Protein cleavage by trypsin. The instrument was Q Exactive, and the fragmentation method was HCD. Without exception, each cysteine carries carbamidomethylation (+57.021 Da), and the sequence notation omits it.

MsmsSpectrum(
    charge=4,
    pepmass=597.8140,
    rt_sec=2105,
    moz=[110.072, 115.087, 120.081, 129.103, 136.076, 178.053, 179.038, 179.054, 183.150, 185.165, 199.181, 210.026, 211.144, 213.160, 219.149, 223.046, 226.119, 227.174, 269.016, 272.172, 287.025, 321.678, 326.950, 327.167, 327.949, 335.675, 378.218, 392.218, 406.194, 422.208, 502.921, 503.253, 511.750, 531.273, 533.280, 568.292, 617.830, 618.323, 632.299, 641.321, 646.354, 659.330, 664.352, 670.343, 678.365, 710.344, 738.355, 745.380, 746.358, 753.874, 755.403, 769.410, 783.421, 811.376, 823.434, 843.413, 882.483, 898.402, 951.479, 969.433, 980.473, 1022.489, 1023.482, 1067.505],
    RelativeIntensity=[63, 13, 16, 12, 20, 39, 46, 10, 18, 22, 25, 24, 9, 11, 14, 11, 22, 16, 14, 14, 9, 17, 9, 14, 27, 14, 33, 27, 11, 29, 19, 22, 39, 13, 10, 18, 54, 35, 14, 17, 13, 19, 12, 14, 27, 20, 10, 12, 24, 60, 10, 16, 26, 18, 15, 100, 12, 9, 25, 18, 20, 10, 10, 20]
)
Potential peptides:
  LPLHNAHVPQTLSHPSQQMPR (confidence 99%)
Chemical formula: C104H166N34O29S; Precursor error: -0.5 ppm; Share of listed intensity explained: 40%; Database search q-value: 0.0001; Stretches of unproven order: L1-P2, L3-H7, P9-Q10, T11-L12, Q18-M19, P20-R21
Marked peaks: 110.07 (immonium H); 183.15 (a2); 211.14 (b2); 272.17 (y2); 327.17 (int PQT); 392.22 (b7^2); 422.21 (y7^2); 502.92 (y13^3); 503.25 (y13^3 isotope); 531.27 (y4); 533.28 (int PLHNA); 641.32 (y11^2); 659.33 (y5); 670.34 (int PLHNAH); 746.36 (y6); 753.87 (y13^2); 783.42 (b7); 843.41 (y7); 882.48 (b8); 980.47 (y8); 1067.51 (y9)